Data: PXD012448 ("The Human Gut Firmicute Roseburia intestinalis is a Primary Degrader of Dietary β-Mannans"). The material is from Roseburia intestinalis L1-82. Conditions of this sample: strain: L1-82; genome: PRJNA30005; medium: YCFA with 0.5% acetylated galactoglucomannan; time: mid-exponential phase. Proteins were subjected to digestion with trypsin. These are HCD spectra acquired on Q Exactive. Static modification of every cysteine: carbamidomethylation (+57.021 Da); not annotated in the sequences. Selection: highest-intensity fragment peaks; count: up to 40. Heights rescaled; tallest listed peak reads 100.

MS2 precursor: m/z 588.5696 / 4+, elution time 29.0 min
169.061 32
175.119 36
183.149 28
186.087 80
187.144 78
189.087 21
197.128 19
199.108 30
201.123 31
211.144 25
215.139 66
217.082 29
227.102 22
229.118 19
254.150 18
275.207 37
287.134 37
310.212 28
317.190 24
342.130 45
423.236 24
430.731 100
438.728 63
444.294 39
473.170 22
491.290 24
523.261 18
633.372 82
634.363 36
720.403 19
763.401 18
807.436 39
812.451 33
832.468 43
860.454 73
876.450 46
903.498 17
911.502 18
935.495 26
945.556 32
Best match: LTGQM(+15.99)PLVLHGGTGIPEDMIKK
Confidence in the match: toss-up
Close rivals: none
Measured neutral mass: 2350.249 Da
Matched peaks: [(275.207, "y2"), (634.363, "y5"), (763.401, "y6"), (860.454, "y7"), (430.731, "y7++"), (215.139, "b2"), (197.128, "b2-H2O"), (254.150, "b3-H2O"), (187.144, "a2"), (287.134, "TGQ internal"), (310.212, "PLV internal"), (342.130, "PED internal"), (473.170, "PEDM internal")]